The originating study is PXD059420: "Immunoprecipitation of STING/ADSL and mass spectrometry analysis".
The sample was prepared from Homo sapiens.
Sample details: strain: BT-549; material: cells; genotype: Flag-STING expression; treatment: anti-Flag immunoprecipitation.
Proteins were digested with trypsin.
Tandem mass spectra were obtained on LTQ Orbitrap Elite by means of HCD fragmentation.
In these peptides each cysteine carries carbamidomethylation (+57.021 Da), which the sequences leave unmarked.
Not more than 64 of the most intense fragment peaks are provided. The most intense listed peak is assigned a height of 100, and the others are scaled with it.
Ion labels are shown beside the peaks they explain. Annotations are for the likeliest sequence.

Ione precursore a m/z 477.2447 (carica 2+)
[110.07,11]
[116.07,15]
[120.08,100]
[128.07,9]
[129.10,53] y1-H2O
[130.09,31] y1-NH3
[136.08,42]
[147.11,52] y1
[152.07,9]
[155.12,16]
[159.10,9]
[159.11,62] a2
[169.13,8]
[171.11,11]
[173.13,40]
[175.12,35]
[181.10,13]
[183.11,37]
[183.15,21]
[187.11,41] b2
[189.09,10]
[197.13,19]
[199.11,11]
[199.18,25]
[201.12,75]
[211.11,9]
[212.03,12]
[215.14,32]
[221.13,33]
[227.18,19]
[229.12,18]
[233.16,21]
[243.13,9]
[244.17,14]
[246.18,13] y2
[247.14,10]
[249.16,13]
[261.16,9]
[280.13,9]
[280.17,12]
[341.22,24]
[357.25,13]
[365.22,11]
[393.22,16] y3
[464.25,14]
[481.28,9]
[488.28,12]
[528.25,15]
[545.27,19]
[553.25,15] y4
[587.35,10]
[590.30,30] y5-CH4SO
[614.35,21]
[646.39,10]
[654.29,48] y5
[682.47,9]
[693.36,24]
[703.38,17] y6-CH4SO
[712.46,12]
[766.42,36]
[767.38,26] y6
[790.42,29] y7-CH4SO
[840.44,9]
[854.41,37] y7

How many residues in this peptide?
Peptide length = 8 residues.

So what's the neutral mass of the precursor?
Mass (neutral) 952.475 Da, computed as (m/z − 1.00728) × 2.

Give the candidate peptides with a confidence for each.
* VSITCM[Oxidation]VK [99%]

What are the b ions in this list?
b2.

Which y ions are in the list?
y1, y2, y3, y4, y5, y6 and y7.

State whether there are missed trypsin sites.
No site was missed.